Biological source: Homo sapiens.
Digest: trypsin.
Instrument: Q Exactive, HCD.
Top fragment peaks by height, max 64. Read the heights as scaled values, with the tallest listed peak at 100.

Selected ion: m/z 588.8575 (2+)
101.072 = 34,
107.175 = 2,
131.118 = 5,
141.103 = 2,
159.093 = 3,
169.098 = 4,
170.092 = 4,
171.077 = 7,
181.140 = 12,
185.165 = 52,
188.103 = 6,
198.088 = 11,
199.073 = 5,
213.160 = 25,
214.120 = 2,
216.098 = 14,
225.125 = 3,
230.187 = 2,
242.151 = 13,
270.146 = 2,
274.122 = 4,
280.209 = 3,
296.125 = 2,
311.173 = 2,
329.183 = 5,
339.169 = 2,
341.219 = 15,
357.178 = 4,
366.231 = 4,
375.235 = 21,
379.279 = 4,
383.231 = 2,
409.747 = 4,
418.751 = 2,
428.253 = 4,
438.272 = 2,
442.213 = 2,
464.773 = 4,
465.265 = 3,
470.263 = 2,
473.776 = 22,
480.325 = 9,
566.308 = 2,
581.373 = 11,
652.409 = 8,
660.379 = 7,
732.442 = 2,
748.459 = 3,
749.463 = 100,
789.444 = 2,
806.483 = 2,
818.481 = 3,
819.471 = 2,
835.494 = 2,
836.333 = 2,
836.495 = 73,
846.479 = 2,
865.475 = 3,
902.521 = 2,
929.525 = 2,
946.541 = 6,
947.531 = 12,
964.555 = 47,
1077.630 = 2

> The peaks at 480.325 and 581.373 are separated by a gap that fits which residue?
Here the gap is 101.048, a match for threonine (T) with its residue mass of 101.048.

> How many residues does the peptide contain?
Residues: 11.

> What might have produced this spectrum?
1) VLQSPATTVVR[Label:13C(6)], 0.99

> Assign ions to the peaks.
imm Q 101.072
int(PA-CO) 141.103
int(PA) 169.098
y1 181.140
a2 185.165
int(QS-CO) 188.103
int(QS-H2O) 198.088
b2 213.160
int(QS) 216.098
int(LQ) 242.151
int(PAT) 270.146
y2 280.209
int(LQS-H2O) 311.173
int(LQS) 329.183
b3 341.219
int(SPAT) 357.178
y7-H2O++ 366.231
y7++ 375.235
y3 379.279
y8-H2O++ 409.747
y8++ 418.751
b4 428.253
int(PATTV) 470.263
y9-H2O++ 473.776
y4 480.325
y5 581.373
y6 652.409
y7-NH3 732.442
y7 749.463
y8-H2O 818.481
y8-NH3 819.471
y8 836.495
y9-H2O 946.541
y9-NH3 947.531
y9 964.555
y10 1077.630

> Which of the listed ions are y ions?
y1, y2, y3, y4, y5, y6, y7, y8, y9 and y10.

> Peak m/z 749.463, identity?
That's y7 at m/z 749.463, in other words the last 7 residues (PATTVVR), charge 1+.